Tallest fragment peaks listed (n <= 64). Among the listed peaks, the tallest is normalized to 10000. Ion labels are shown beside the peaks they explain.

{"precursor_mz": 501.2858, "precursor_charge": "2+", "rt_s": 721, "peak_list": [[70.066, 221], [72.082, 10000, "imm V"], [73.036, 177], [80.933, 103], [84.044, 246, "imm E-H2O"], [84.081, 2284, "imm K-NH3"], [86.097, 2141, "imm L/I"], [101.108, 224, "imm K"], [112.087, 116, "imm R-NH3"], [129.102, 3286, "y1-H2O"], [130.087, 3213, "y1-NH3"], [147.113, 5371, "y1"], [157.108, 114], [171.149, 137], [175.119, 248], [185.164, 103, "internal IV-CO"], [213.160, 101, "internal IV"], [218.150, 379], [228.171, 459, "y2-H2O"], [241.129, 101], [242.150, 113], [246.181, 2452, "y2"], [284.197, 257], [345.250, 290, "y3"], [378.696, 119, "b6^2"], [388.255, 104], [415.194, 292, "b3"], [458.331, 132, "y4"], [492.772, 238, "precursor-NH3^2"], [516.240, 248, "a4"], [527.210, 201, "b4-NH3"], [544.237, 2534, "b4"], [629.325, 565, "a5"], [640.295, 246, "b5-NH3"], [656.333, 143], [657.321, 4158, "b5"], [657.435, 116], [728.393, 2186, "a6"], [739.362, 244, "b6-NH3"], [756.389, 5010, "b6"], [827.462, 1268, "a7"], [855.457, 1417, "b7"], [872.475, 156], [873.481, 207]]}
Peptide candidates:
#1 REEEIVVK	very strong
Monoisotopic mass: 1000.5553 Da | Mass error: +1.7 ppm | Backbone bonds with an ion: 5 of 7 | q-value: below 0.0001 | Order not fixed by the main ion series: R1-E3

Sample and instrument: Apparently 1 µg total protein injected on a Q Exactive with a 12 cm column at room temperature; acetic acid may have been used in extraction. The protein sample was treated with trypsin for digestion. The technique used to fragment the peptides was HCD.